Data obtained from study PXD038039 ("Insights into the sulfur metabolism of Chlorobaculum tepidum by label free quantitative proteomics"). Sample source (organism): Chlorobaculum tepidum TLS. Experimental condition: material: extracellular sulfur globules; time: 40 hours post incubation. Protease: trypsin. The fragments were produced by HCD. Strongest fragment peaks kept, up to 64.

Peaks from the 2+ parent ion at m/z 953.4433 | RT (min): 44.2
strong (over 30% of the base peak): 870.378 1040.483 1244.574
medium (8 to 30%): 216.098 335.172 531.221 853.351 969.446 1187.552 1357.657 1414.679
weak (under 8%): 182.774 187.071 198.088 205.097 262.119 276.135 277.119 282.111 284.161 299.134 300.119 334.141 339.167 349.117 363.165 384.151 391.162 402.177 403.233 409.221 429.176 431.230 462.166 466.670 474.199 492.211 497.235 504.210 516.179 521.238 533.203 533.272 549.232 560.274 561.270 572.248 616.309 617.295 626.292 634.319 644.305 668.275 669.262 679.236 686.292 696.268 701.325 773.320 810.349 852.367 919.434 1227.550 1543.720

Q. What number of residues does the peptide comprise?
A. Its length is 18 residues.

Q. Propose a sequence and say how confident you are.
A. TGGFEGIGFAVPSNM(+31.99)AYR [probable, 90%]

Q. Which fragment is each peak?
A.
409.221  y3+
572.248  y4+
686.292  y5+
773.320  y6+
870.378  y7+
969.446  y8+
1040.483  y9+
1187.552  y10+
1244.574  y11+
1357.657  y12+
1414.679  y13+
1543.720  y14+
216.098  b3+
363.165  b4+
492.211  b5+
549.232  b6+
669.262  y5-NH3+
852.367  y7-H2O+
853.351  y7-NH3+
1227.550  y11-NH3+
198.088  b3-H2O+
474.199  b5-H2O+
531.221  b6-H2O+
644.305  b7-H2O+
701.325  b8-H2O+
919.434  b10-H2O+
335.172  a4+
521.238  a6+
187.071  int. EG
205.097  int. GF
262.119  int. GGF
276.135  int. GFA
277.119  int. FE
284.161  int. VPS
299.134  int. PSN
334.141  int. GFE
349.117  int. NM(+31.99)A
391.162  int. GGFE
462.166  int. PSNM(+31.99)
533.203  int. PSNM(+31.99)A
696.268  int. PSNM(+31.99)AY

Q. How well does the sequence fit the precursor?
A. Theory gives m/z 953.4436; the error is then -0.3 ppm.

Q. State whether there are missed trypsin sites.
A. None.

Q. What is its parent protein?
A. Serine protease (CT1447, Q8KCH4), residues 272 to 289.